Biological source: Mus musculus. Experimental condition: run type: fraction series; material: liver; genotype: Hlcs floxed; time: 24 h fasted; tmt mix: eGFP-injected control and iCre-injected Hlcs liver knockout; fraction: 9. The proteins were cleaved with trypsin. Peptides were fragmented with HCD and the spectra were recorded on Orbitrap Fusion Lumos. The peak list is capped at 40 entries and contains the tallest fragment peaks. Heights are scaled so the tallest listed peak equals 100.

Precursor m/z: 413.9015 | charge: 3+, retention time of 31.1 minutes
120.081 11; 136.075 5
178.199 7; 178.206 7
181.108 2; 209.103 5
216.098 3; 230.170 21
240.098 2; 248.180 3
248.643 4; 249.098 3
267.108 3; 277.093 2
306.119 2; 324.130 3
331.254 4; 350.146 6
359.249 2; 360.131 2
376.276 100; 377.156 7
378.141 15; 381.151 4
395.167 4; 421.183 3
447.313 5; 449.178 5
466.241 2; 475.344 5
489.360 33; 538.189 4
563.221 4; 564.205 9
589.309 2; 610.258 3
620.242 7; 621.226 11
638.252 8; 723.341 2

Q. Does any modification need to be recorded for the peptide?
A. Yes, it is modified: a TMT 6/10/11-plex tag on K9.

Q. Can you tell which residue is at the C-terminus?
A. Lysine, i.e. K.

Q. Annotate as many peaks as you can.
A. int HA-CO (181.108), int HA (209.103), intact tag (230.170), b(2)-H2O (240.098), int EH-H2O (249.098), int EH (267.108), int HAD (324.130), y(1)-NH3 (359.249), y(1) (376.276), b(3)-H2O (377.156), b(3)-NH3 (378.141), int HADG (381.151), b(3) (395.167), b(4)-NH3 (449.178), y(2) (489.360), b(5)-H2O (563.221), b(5)-NH3 (564.205), a(6) (610.258), b(6)-H2O (620.242), b(6)-NH3 (621.226), b(6) (638.252)

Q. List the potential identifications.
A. QEHADGLLK(+229.16) (confidence 0.99)

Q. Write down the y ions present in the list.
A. y1 and y2.